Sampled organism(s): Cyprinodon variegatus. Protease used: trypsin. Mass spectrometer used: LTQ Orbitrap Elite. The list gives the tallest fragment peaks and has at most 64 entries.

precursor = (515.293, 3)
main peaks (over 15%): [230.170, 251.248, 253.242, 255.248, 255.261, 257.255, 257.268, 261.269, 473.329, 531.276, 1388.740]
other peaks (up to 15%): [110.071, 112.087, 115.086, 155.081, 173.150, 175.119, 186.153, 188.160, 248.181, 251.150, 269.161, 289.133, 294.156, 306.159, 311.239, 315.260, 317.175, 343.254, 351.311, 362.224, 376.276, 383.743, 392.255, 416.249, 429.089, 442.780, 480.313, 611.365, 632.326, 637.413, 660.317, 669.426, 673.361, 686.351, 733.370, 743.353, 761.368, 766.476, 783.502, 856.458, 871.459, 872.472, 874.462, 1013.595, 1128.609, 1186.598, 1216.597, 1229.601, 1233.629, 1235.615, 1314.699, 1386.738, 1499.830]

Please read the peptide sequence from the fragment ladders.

Charge 3+ and m/z 515.293 put the neutral mass of the precursor at 1542.857 Da.

y fragments, read from the C-terminus, starting with one water and one proton (19.018):
y1 376.276: +357.258 = K(+229.16)
y2 473.329: +97.053 = P
y? 783.502: +310.173 = a gap that this step does not resolve
y? 1013.595: +230.093 = possibly E + T, or M + V (order not shown)
Mass difference, last y ion to MH+: 530.27 = possibly D + W, after taking off the terminal +229.16 (order not shown)

Reading the b ions from the N-terminus, with a proton (1.007) as the start:
b1 416.249: +415.242 = W with the terminal +229.16
b2 531.276: +115.027 = D
b3 660.317: +129.041 = E
b4 761.368: +101.051 = T

Together the steps give (tmt)-WDET[310.173 Da]PK(tmt), with each open stretch written as its mass.

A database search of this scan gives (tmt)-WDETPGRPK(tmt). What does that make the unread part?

PGR accounts for the 310.173 gap (calc. 310.175).
Peptide mass: 1542.856 Da (calculated).

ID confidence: 99%
Ion assignments: immonium R-NH3 = 112.087; intact tag = 230.170; y1 = 376.276; y5-NH3(2+) = 383.743; y5(2+) = 392.255; b1 = 416.249; y6(2+) = 442.780; y2 = 473.329; b2 = 531.276; a3 = 632.326; b3 = 660.317; y4-NH3 = 669.426; a4 = 733.370; b4-H2O = 743.353; b4 = 761.368; y5-NH3 = 766.476; y5 = 783.502; y7 = 1013.595